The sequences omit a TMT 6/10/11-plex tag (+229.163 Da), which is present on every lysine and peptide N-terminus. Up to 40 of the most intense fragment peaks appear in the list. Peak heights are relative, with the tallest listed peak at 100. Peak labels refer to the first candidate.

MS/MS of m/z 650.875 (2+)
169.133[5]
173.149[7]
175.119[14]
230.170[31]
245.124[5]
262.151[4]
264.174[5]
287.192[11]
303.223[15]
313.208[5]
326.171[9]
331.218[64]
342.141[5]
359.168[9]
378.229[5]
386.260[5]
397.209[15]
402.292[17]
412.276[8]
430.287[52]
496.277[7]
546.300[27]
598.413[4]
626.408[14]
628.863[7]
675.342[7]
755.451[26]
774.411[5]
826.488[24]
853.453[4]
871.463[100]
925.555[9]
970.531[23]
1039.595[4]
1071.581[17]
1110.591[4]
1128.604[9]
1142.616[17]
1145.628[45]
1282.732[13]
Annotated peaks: [(175.119, "y(1)"), (230.170, "intact tag"), (245.124, "y(2)-NH3"), (262.151, "y(2)"), (303.223, "a(1)"), (326.171, "internal-PVE"), (331.218, "b(1)"), (359.168, "y(3)-NH3"), (397.209, "internal-PVEA"), (402.292, "a(2)"), (412.276, "b(2)-H2O"), (430.287, "b(2)"), (496.277, "internal-PVEAV"), (546.300, "y(5)"), (598.413, "a(4)"), (626.408, "b(4)"), (675.342, "y(6)"), (755.451, "b(5)"), (774.411, "y(7)"), (826.488, "b(6)"), (853.453, "y(8)-H2O"), (871.463, "y(8)"), (925.555, "b(7)"), (970.531, "y(9)"), (1039.595, "b(8)")]
Candidate peptides:
1. TVPVEAVNSR, 0.99
Calculated mass: 1299.7350 Da; Observed mass: 1299.735 Da; Residues the ladder does not order: none

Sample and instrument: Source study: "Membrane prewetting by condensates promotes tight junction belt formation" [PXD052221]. This sample is of Canis lupus familiaris origin. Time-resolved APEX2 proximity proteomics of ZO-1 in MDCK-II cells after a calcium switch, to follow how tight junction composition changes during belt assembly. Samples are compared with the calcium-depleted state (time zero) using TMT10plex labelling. Conditions of this sample: strain: MDCK-II. Protease for the digest: trypsin. Acquired on Orbitrap Fusion Lumos.